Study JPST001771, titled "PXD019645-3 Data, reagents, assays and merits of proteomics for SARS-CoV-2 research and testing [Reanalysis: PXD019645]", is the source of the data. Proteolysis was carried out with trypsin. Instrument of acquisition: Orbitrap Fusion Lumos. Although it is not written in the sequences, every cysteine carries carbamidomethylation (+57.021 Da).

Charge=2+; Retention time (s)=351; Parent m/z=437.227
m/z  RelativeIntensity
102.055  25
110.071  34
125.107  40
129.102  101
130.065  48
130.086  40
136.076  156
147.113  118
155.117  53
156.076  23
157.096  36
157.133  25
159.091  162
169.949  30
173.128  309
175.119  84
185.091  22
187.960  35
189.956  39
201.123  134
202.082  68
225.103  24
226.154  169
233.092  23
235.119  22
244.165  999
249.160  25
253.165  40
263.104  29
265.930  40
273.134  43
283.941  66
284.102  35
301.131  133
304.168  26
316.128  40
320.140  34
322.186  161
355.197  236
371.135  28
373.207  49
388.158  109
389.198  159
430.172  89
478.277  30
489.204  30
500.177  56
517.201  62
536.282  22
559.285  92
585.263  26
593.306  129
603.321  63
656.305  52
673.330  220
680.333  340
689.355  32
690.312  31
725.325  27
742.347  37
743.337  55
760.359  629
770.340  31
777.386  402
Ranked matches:
1) LSNWEPK	very high
Calculated monoisotopic mass: 872.4392 Da
Cleavages seen: 6 of 6
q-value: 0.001
Labelled peaks: y2 244.17, y6 760.36, a2 173.13, y3-H2O 355.20, y5 673.33, y2-H2O 226.15, imm W 159.09, b2 201.12, internal NW 301.13, y1 147.11, internal SNW 388.16, y1-H2O 129.10, y4 559.29, internal NWE 430.17, internal SN 202.08, internal SNWE 517.20, y6-NH3 743.34, y5-NH3 656.31, y3 373.21, internal NW-CO 273.13, internal WE 316.13, y1-NH3 130.09, y6-H2O 742.35, imm E 102.06